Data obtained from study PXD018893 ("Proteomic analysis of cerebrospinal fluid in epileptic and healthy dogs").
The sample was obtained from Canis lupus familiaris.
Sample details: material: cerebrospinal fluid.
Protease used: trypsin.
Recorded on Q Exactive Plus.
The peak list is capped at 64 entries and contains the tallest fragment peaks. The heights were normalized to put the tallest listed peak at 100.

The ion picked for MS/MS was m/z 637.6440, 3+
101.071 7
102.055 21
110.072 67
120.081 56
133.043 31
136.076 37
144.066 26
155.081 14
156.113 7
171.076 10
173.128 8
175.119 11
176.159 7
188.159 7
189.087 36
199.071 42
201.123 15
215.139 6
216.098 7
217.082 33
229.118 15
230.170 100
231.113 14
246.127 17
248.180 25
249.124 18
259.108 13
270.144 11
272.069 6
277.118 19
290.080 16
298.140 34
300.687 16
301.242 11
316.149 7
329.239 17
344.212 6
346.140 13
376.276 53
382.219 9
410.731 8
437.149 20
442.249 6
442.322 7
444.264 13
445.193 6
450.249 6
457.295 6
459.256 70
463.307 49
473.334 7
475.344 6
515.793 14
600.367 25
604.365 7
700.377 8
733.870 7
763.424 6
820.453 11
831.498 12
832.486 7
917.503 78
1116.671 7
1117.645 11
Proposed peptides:
1. DTVEFEC(+57.02)IPGYHSK(+229.16) (firm)
Precursor error: +1.0 ppm
Share of listed intensity explained: 76%
Bonds covered: 10 of 13
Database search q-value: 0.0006
Protein's organism: Canis lupus
Precursor neutral mass: 1909.910 Da
Fragment annotation: 376.276 [y1], 463.307 [y2], 600.367 [y3], 300.687 [y3++], 763.424 [y4], 382.219 [y4++], 820.453 [y5], 410.731 [y5++], 917.503 [y6], 459.256 [y6++], 515.793 [y7++], 733.870 [y10++], 217.082 [b2], 316.149 [b3], 445.193 [b4], 450.249 [y6-H2O++], 199.071 [b2-H2O], 298.140 [b3-H2O], 189.087 [a2], 155.081 [internal PG], 173.128 [internal TV-CO], 201.123 [internal TV], 229.118 [internal VE], 249.124 [internal EF-CO], 259.108 [internal EF-H2O], 272.069 [internal EC(+57.02)-H2O], 277.118 [internal EF], 290.080 [internal EC(+57.02)], 437.149 [internal FEC(+57.02)], 102.055 [imm. E], 110.072 [imm. H], 120.081 [imm. F], 133.043 [imm. C(cam)], 136.076 [imm. Y], 230.170 [whole tag]